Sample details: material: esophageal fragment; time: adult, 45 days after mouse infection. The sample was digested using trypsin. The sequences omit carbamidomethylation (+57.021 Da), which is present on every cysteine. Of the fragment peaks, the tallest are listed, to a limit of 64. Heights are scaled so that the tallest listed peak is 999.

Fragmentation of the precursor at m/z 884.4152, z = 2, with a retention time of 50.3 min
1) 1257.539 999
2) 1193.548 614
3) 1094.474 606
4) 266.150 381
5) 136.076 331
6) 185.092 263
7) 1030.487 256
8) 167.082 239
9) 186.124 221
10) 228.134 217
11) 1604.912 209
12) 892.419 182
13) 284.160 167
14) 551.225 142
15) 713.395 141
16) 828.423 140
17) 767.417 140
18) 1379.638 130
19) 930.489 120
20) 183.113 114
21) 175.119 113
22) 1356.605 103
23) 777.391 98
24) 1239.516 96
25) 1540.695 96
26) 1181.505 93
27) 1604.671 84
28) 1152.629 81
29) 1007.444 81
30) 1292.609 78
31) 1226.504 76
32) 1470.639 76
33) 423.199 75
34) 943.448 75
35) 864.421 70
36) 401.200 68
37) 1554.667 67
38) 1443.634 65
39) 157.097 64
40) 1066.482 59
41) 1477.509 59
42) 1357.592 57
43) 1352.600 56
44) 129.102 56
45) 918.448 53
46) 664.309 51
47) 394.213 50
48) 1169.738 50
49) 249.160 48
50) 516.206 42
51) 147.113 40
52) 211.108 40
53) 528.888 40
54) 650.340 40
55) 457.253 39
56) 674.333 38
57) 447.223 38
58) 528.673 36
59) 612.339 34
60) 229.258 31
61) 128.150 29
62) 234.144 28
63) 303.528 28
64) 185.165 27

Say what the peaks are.
mz,ion
551.23,y4
664.31,y5 +I
777.39,y6 +I
892.42,y7 +D
1007.44,y8 +D
1094.47,y9 +S
1257.54,y10 +Y
1356.61,y11 +V
1443.63,y12 +S
1540.70,y13 +P
228.13,b2 +LN
713.40,y6-CH4SO
828.42,y7-CH4SO
943.45,y8-CH4SO
1193.55,y10-CH4SO
1239.52,y10-H2O
1292.61,y11-CH4SO
1379.64,y12-CH4SO
211.11,b2-NH3
394.21,b4-H2O
266.15,int(PSV-H2O)
284.16,int(PSV)
447.22,int(PSVY)
136.08,immonium Y

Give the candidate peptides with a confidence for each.
- LNPSVYSDDIINRDM(ox) (secure, 99%)